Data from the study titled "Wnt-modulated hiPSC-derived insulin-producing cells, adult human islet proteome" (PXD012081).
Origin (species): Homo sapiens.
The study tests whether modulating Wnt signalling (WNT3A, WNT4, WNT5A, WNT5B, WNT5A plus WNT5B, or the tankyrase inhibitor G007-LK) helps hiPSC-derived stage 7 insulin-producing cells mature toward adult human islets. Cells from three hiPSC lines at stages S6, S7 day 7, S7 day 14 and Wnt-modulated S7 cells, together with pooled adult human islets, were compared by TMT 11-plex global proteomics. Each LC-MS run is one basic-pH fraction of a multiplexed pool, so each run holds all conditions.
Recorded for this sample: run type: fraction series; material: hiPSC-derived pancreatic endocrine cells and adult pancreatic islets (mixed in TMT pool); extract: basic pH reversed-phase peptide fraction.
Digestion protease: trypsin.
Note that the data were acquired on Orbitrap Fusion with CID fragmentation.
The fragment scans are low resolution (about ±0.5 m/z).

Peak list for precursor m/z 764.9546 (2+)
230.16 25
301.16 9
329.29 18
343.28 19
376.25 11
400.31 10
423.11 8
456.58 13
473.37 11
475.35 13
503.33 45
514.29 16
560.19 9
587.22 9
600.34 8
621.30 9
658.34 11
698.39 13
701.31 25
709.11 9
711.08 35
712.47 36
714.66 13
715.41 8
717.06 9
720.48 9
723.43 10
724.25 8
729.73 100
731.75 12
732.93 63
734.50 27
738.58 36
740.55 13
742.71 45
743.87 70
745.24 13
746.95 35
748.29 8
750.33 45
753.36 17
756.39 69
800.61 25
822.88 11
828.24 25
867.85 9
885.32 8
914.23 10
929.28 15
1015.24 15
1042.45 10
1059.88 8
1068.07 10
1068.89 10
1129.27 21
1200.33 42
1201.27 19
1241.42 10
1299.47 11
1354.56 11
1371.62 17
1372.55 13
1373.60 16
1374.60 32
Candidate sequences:
1. [+229.1629]-VANTNVTLQALR (very high)
Modifications: a TMT 6/10/11-plex tag on the N-terminus; Calculated monoisotopic mass: 1527.8936 Da; Error: +0.7 ppm; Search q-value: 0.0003; Source protein: Sal-like protein 4 (SALL4, Q9UJQ4); Protein positions: 176-187; Residues whose order the peaks leave open: N5-V6, Q9-A10
Ions assigned:
230.16 25 none
301.16 9 a1
329.29 18 b1
343.28 19 none
376.25 11 none
400.31 10 b2
423.11 8 none
456.58 13 none
473.37 11 none
475.35 13 none
503.33 45 none
514.29 16 b3
560.19 9 none
587.22 9 a4
600.34 8 y5
621.30 9 none
658.34 11 none
698.39 13 none
701.31 25 y6 or a5
709.11 9 none
711.08 35 none
712.47 36 none
714.66 13 none
715.41 8 none
717.06 9 none
720.48 9 none
723.43 10 none
724.25 8 none
729.73 100 none
731.75 12 none
732.93 63 none
734.50 27 none
738.58 36 none
740.55 13 none
742.71 45 none
743.87 70 none
745.24 13 none
746.95 35 none
748.29 8 none
750.33 45 none
753.36 17 none
756.39 69 none
800.61 25 none
822.88 11 none
828.24 25 b6
867.85 9 none
885.32 8 none
914.23 10 y8
929.28 15 b7
1015.24 15 y9
1042.45 10 b8
1059.88 8 none
1068.07 10 none
1068.89 10 none
1129.27 21 none
1200.33 42 y11
1201.27 19 y11 iso1
1241.42 10 b10
1299.47 11 none
1354.56 11 b11
1371.62 17 none
1372.55 13 none
1373.60 16 none
1374.60 32 none